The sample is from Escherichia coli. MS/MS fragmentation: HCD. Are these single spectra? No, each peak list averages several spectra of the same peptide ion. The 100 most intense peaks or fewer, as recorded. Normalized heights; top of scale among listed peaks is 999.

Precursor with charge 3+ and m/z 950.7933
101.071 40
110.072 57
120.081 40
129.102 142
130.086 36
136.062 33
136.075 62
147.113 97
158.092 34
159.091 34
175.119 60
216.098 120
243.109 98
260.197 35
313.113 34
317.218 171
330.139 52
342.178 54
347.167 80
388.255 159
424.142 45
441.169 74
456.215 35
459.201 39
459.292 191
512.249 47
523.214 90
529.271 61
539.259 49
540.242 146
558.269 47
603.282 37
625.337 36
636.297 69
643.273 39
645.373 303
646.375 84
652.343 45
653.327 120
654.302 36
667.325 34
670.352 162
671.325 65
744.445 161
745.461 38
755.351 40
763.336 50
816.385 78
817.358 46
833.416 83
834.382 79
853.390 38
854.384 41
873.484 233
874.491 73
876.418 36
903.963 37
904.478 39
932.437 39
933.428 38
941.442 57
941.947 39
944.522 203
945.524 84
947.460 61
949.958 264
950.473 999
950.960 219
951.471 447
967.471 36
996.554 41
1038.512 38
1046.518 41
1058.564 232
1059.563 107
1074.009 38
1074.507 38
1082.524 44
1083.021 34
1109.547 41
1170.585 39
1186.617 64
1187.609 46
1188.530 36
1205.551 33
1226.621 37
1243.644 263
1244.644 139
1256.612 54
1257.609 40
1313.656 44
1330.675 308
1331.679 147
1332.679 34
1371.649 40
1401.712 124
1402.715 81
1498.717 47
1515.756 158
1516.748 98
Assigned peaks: y1 = 147.113, y2 = 260.197, y3 = 317.218, y4 = 388.255, y5 = 459.292, y6 = 645.373, y7 = 744.445, y8 = 873.484, y9 = 944.522, y10 = 1058.564, y11 = 1186.617, y12 = 1243.644, y13 = 1330.675, y14 = 1401.712, y15 = 1515.756, b2 = 216.098, y1-H2O = 129.102, y1-NH3 = 130.086, y12-NH3 = 1226.621, y13-NH3 = 1313.656, y15-NH3 = 1498.717, b3-H2O = 313.113, b4-H2O = 441.169, b5-H2O = 540.242, b6-H2O = 653.327, b6-NH3 = 654.302, b7-H2O = 816.385, int. QN = 243.109, int. NASG = 330.139, Q immonium = 101.071, Y immonium = 136.075, W immonium = 159.091, y6 13C = 646.375, y8 13C = 874.491, y9 13C = 945.524, y10 13C = 1059.563, y11 13C = 1187.609, y12 13C = 1244.644, y13 13C = 1331.679, y13 13C2 = 1332.679, y14 13C = 1402.715, y15 13C = 1516.748
Candidate: TNDQVIYGNN(+15.99)SLNASGQNAEVWAAGLK
Chance of being right: 0.99
PTMs: oxidation on N10
Matched intensity: 51%
Bond coverage: 16 of 26